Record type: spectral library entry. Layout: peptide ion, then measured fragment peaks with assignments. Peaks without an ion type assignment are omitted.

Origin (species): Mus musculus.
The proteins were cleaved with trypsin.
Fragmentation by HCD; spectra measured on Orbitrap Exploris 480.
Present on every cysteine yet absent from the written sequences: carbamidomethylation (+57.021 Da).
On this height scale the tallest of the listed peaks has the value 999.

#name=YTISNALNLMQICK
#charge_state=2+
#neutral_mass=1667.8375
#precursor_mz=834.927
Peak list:
129.102/545 = y1-H2O
133.043/300 = Imm-C(cam)
136.076/977 = Imm-Y
147.113/409 = y1
173.128/377 = int IS-CO
201.123/935 = int IS
228.134/267 = int LN
237.123/772 = a2
242.150/888 = int QI
247.107/789 = b2-H2O
265.118/761 = b2
273.120/327 = int SNA
307.143/999 = y2
360.192/415 = b3-H2O
420.228/505 = y3
531.260/255 = y4-NH3
548.286/479 = y4
679.326/749 = y5
746.369/583 = b7-NH3
792.412/431 = y6
906.453/785 = y7
1019.536/703 = y8
1204.613/380 = y10
1291.647/754 = y11
$$$$
Probability: 99%

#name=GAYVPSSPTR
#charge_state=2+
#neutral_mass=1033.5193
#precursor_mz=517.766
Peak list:
129.066/39 = b2
136.076/999 = Imm-Y
175.119/203 = y1
292.129/264 = b3
322.672/82 = y6 2+
356.194/44 = y3-NH3
547.284/70 = y5
626.330/39 = y6-H2O
627.316/48 = y6-NH3
644.336/868 = y6
743.406/51 = y7
$$$$
Probability: 99%

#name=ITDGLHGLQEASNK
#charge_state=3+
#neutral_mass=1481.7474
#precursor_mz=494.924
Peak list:
110.071/786 = Imm-H
129.102/999 = y1-H2O
130.086/305 = y1-NH3
131.081/181 = y2 2+
147.113/443 = y1
187.144/628 = a2
197.128/337 = b2-H2O
215.139/588 = b2
274.102/167 = int TDG
492.248/347 = y9 2+
685.339/194 = y13 2+
846.431/406 = y8
$$$$
Probability: 99%

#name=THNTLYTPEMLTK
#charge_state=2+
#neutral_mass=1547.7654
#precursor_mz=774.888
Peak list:
110.071/461 = Imm-H
129.102/336 = y1-H2O
136.076/158 = Imm-Y
147.113/281 = y1
239.114/999 = b2
248.160/247 = y2
353.155/215 = b3
358.144/121 = int PEM
454.204/139 = b4
471.229/112 = int PEML
549.274/128 = b5-H2O
718.378/506 = y6
819.428/167 = y7
982.490/168 = y8
1310.670/191 = y11
$$$$
Probability: 99%

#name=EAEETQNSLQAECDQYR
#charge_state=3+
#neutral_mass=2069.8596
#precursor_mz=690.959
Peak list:
133.043/195 = Imm-C(cam)
173.092/209 = a2
175.119/319 = y1
183.076/266 = b2-H2O
201.086/161 = b2
312.119/227 = b3-H2O
338.182/175 = y2
431.191/213 = int TQNS
466.241/409 = y3
542.212/178 = b5-H2O
581.268/265 = y4
741.296/635 = y5
870.340/565 = y6
941.376/999 = y7
1051.420/144 = y8-H2O
1052.413/335 = y8-NH3
1069.437/593 = y8
$$$$
Probability: 99%

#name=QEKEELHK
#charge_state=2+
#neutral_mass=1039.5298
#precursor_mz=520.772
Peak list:
110.071/685 = Imm-H
129.102/999 = y1-H2O
130.086/246 = y1-NH3
147.113/328 = y1
240.098/144 = b2-H2O
266.160/161 = y2-H2O
284.172/206 = y2
397.254/76 = y3
438.715/285 = b7-H2O 2+
439.210/116 = b7-NH3 2+
447.726/130 = b7 2+
498.223/96 = b4-NH3
511.767/557 = p-H2O 2+
512.262/634 = p-NH3 2+
526.299/86 = y4
626.283/110 = b5-H2O
627.259/89 = b5-NH3
637.331/156 = y5-H2O
655.343/192 = y5
739.362/124 = b6-H2O
740.349/128 = b6-NH3
783.441/162 = y6
876.418/89 = b7-H2O
877.409/134 = b7-NH3
894.430/93 = b7
$$$$
Probability: 99%